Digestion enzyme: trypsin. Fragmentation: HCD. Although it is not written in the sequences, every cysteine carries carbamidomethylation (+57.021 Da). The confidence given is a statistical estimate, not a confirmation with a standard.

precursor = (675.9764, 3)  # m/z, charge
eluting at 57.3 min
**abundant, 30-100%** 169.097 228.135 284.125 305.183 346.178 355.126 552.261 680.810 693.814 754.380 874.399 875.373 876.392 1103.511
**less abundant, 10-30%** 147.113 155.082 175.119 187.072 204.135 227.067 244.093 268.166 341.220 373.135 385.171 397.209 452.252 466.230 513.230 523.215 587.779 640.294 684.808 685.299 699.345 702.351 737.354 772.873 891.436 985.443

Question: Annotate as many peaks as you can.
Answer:
147.113  y1 +K
204.135  y2 +G
305.183  y3 +T
452.252  y4 +F
702.351  y6 +SY
874.399  y8 +GD
1103.511  y10 +TQ
552.261  y10++
693.814  y13++ +PGE
891.436  y17++
373.135  b3 +EDQ
640.294  b6 +PAV
737.354  b7 +P
985.443  y9-NH3
684.808  y13-H2O++
685.299  y13-NH3++
227.067  b2-H2O
355.126  b3-H2O
523.215  b5-H2O
155.082  int PG
169.097  int PA
187.072  int GE
244.093  int DQ
268.166  int PAV
284.125  int PGE
385.171  int PGET
513.230  int PGETQ

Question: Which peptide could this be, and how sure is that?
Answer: EDQPAVPGETQGDSYFTGK, 99%

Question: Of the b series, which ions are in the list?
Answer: b3, b6 and b7.

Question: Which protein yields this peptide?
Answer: WD repeat-containing protein 3 (WDR3, Q9UNX4), residues 730 to 748.

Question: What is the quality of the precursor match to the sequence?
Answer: Using the theoretical m/z of 675.9727, one obtains an error of +5.4 ppm.

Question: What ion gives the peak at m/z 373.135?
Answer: At m/z 373.135 the ion is b3, which denotes the first 3 residues (EDQ), charge 1+.